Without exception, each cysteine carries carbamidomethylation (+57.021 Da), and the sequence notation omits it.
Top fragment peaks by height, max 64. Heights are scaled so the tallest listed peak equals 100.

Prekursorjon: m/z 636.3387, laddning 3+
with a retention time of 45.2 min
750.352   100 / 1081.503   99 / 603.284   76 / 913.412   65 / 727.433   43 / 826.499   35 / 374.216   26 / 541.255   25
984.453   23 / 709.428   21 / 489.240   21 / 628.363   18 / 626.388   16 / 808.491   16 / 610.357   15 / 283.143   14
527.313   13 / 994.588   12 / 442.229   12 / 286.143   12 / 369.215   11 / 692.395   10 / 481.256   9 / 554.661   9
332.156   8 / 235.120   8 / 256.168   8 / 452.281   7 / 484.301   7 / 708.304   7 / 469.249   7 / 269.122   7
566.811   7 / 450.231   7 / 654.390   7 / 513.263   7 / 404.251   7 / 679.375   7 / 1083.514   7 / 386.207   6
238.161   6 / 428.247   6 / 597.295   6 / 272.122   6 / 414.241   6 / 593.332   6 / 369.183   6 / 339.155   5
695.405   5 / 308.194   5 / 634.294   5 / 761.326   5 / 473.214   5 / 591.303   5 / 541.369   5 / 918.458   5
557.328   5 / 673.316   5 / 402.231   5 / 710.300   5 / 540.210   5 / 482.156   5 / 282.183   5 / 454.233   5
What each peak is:
374.216 → y(3)+ +AQR
489.240 → y(4)+ +D
603.284 → y(5)+ +N
750.352 → y(6)+ +F
913.412 → y(7)+ +Y
984.453 → y(8)+ +A
1081.503 → y(9)+ +P
541.255 → y(9)++
428.247 → b(4)+
527.313 → b(5)+ +V
626.388 → b(6)+ +V
727.433 → b(7)+ +T
826.499 → b(8)+ +V
994.588 → b(10)+ +PA
709.428 → b(7)-H2O+
808.491 → b(8)-H2O+
369.215 → internal TVPA
540.210 → internal YFND
ID: IKDAVVTVPAYFNDAQR (prob. 0.99)
Mods: none; Molecular formula: C86H135N23O26; Precursor mass error: -0.3 ppm; Explained intensity: 65%; Bonds covered: 11 of 16; Precursor neutral mass: 1905.994 Da

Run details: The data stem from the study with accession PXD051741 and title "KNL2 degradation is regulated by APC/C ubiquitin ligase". The sample under study is from Arabidopsis thaliana. Sample conditions: extract: IgG bead affinity purification, in-gel tryptic digest. The peptides result from digestion with trypsin. Run on maXis.